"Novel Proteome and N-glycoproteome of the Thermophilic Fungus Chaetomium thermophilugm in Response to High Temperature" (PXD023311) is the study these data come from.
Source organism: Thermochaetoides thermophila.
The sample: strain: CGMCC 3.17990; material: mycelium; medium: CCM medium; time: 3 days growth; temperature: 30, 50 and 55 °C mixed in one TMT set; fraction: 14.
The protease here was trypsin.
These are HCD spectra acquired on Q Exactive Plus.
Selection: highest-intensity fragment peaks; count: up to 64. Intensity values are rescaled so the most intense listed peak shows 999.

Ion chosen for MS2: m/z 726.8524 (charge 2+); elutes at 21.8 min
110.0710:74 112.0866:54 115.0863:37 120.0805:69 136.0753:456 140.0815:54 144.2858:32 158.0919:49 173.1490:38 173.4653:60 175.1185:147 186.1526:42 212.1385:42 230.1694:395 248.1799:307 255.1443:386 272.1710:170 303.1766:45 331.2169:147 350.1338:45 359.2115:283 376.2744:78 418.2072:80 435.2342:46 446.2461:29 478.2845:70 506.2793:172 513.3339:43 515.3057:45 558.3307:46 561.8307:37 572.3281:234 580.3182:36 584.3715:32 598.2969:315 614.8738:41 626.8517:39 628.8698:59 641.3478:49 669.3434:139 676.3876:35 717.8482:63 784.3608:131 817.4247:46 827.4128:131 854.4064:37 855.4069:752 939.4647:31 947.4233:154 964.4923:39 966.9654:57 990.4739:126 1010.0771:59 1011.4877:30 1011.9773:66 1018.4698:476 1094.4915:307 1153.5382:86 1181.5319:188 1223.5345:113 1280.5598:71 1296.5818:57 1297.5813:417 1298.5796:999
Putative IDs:
- [TMT6plex]-EFYGEYYPR: confident
Mods: a TMT 6/10/11-plex tag on the N-terminus
Formula: C67[13C]4H94N13[15N]O19
Monoisotopic mass: 1451.6924 Da
Error: -1.5 ppm
Cleavages seen: 7 of 8
Protein: Isoamyl alcohol oxidase-like protein (CTHT_0064240, G0SEM1)
Protein positions: 575-583
Protein's organism: Chaetomium thermophilum
Residues the ladder does not order: G4-E5
Fragment assignments: b5+ at 855.4069, b6+ at 1018.4698, imm. Y at 136.0753, intact tag at 230.1694, y2-NH3+ at 255.1443, y4+ at 598.2969, y8+ at 1094.4915, b1+ at 359.2115, b7+ at 1181.5319, b2+ at 506.2793, y2+ at 272.1710, y7+ at 947.4233, y1+ at 175.1185, a1+ at 331.2169, b3+ at 669.3434, a5+ at 827.4128, y6+ at 784.3608, a6+ at 990.4739, a7+ at 1153.5382, y3-NH3+ at 418.2072, a2+ at 478.2845, imm. F at 120.0805, parent-H2O++ at 717.8482, imm. R-NH3 at 112.0866, y1-NH3+ at 158.0919, a3+ at 641.3478, y3+ at 435.2342, int(YGE) at 350.1338